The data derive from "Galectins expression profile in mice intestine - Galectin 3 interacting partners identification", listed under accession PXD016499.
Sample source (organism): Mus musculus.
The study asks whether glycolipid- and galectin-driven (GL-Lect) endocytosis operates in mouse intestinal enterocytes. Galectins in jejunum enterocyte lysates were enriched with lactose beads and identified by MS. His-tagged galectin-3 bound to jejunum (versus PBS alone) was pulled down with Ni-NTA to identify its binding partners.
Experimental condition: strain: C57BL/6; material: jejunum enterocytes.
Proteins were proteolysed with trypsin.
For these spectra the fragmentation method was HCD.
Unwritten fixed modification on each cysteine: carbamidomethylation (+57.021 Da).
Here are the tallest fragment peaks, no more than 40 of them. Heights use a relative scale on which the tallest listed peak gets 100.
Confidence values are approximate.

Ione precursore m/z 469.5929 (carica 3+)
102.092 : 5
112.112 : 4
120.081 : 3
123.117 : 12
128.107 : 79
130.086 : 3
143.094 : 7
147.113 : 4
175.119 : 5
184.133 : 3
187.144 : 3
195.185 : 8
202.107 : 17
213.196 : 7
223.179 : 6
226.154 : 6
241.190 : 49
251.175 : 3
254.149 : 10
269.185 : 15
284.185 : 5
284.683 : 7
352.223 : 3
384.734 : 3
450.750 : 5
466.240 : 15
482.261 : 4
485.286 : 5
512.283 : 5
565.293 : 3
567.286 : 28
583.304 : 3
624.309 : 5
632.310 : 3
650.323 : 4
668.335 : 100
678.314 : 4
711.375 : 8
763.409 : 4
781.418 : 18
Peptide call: (+26.02)-LNLDTLAQHLDK - about even, 40%
Observed mass: 1405.757 Da
Annotated peaks: y1 (147.113), y4 (512.283), y6 (711.375), b2 (254.149), b4 (482.261), b5 (583.304), y1-17 (130.086), b5-18 (565.293), a1 (112.112), a2 (226.154)